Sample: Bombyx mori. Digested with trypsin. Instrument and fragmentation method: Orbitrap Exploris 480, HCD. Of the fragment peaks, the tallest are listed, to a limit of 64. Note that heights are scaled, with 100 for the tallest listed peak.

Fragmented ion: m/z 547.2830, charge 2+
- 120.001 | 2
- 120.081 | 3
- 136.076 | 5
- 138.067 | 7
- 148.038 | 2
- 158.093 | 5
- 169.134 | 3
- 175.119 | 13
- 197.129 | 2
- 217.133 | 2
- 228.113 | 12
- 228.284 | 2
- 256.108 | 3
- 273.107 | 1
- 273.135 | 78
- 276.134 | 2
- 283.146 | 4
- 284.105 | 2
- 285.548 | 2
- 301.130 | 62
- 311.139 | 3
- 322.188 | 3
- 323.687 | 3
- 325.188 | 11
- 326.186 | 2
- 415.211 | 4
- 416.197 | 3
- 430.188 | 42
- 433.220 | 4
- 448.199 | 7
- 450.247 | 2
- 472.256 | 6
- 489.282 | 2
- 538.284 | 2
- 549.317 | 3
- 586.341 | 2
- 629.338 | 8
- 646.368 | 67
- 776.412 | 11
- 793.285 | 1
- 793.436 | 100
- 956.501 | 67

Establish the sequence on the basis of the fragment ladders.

In neutral form, the 2+ precursor at m/z 547.2830 has a mass of 1092.551 Da.

Start at 19.018 (water plus a proton) and follow the y series from the C-terminus:
y1 175.119: +156.101 = R
y2 322.188: +147.069 = F
y3 450.247: +128.059 = Q
y4 549.317: +99.070 = V
y5 646.368: +97.051 = P
y6 793.436: +147.068 = F
y7 956.501: +163.065 = Y
What remains between the final y ion and the whole peptide (MH+)? 137.06 = H

We read the b series from the N-terminus, starting from a proton (1.007):
b2 301.130: +300.123 = a gap consistent with H + Y, or N + W
b3 448.199: +147.069 = F

Peptide matched to the spectrum: HYFPVQFR, computed mass 1092.550 Da.

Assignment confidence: almost certain
Peak identities: 120.08 = F immonium, 136.08 = Y immonium, 158.09 = y1-NH3, 169.13 = int(PV-CO), 175.12 = y1, 197.13 = int(PV), 273.14 = a2, 276.13 = int(QF), 283.15 = int(YF-CO), 301.13 = b2, 311.14 = int(YF), 322.19 = y2, 323.69 = y5^2, 325.19 = int(PVQ), 430.19 = b3-H2O, 433.22 = y3-NH3, 448.20 = b3, 450.25 = y3, 472.26 = int(FPVQ), 538.28 = prec-H2O^2, 549.32 = y4, 629.34 = y5-NH3, 646.37 = y5, 776.41 = y6-NH3, 793.44 = y6, 956.50 = y7